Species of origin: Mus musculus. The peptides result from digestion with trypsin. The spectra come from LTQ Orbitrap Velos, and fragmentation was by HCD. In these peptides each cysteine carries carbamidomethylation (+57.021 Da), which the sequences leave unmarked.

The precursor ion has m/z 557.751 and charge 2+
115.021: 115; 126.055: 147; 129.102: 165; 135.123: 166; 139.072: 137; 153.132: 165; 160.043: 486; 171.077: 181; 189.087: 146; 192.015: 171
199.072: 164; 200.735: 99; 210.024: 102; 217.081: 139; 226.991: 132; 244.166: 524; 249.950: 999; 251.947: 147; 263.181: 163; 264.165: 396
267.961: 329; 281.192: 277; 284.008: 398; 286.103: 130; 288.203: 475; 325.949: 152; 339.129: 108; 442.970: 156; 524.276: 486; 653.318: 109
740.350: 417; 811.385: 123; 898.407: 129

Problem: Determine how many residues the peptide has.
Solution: 11 residues.

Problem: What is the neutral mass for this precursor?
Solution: Neutral mass = 2 × (m/z − 1.00728) = 1113.487 Da.

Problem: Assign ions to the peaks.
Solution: 153.13 -> y1, 281.19 -> y2, 524.28 -> y5, 653.32 -> y6, 740.35 -> y7, 811.39 -> y8, 217.08 -> b2, 135.12 -> y1-H2O, 263.18 -> y2-H2O, 264.17 -> y2-NH3, 199.07 -> b2-H2O, 286.10 -> b3-H2O, 189.09 -> a2

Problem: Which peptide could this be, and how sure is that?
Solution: ESSASEGADQK(+6) (99%)

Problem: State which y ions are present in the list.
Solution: y1, y2, y5, y6, y7 and y8.

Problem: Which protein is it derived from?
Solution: Scaffold attachment factor B1 (Safb, D3YXK2), residues 393 to 403 (shared; other genes: 2).

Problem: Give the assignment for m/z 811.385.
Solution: It is y8 at m/z 811.385: the last 8 residues (ASEGADQK), charge 1+.

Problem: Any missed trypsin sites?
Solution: None were missed.